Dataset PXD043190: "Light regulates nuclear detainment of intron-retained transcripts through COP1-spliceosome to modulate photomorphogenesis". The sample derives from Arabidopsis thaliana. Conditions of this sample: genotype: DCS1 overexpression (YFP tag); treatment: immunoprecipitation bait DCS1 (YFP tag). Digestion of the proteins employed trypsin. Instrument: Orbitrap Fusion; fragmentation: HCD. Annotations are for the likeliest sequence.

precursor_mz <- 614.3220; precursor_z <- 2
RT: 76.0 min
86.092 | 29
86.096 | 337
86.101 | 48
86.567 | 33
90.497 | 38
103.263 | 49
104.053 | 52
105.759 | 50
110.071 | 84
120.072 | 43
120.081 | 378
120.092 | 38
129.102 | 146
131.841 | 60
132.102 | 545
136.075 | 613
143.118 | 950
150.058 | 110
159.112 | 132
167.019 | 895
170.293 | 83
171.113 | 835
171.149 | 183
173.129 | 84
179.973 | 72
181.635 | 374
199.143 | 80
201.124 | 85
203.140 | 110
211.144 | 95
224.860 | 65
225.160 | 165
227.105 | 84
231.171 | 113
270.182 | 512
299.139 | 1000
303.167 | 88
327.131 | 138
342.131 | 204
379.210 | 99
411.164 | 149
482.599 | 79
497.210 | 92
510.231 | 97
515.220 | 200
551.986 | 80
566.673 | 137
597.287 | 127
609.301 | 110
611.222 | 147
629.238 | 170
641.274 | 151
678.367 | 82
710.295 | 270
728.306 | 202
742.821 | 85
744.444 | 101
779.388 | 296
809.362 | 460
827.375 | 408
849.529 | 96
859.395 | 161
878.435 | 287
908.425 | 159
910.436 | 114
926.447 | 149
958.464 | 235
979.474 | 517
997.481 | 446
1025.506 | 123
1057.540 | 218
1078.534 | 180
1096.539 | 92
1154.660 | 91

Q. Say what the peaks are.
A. a(2) = 143.118 | b(2) = 171.113 | y(1) = 132.102 | b(10)-H2O = 979.474 | b(3) = 270.182 | b(10) = 997.481 | immonium L/I = 86.096 | y(9) = 958.464 | y(10) = 1057.540 | b(11)-H2O = 1078.534 | y(8) = 859.395 | GDHT internal = 411.164 | b(9) = 910.436 | y(2) = 231.171 | b(11) = 1096.539 | immonium H = 110.071 | b(7) = 678.367 | immonium M = 104.053

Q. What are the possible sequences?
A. AVVVGDHTMSVL
Match probability: 0.99
Could also be: n/a

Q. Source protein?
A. Probable phosphoribosylformylglycinamidine synthase, chloroplastic/mitochondrial (At1g74260, Q9M8D3), residues 625 to 636 (other genes whose proteins hold it: 4).

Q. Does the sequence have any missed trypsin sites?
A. No, none.

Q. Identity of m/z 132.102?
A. The peak at m/z 132.102 comes from y(1), that is, the last residue (L), charge 1+.